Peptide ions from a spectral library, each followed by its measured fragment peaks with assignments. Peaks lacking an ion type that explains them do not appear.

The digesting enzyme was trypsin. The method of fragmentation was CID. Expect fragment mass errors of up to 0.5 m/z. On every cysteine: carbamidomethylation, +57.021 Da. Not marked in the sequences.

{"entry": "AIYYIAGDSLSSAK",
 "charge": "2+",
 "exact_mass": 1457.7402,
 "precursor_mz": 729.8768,
 "peaks": {"392.1": [10, "y4"],"511.3": [24, "b4"],"592.2": [11, "y6"],"624.3": [32, "b5"],"625.3": [8, "b5 isotope"],"637.8": [31, "y12++"],"695.3": [67, "b6"],"696.2": [28, "b6 isotope"],"707.4": [38, "y7"],"708.4": [12, "y7 isotope"],"721.1": [50, "precursor-H2O++"],"752.4": [10, "b7"],"764.4": [100, "y8"],"765.4": [30, "y8 isotope"],"835.4": [67, "y9"],"836.4": [19, "y9 isotope"],"948.5": [22, "y10"],"949.6": [9, "y10 isotope"],"1111.6": [12, "y11"],"1154.5": [20, "b11"],"1274.6": [14, "y12"],"1312.6": [9, "b13"]}}
Reliability: secure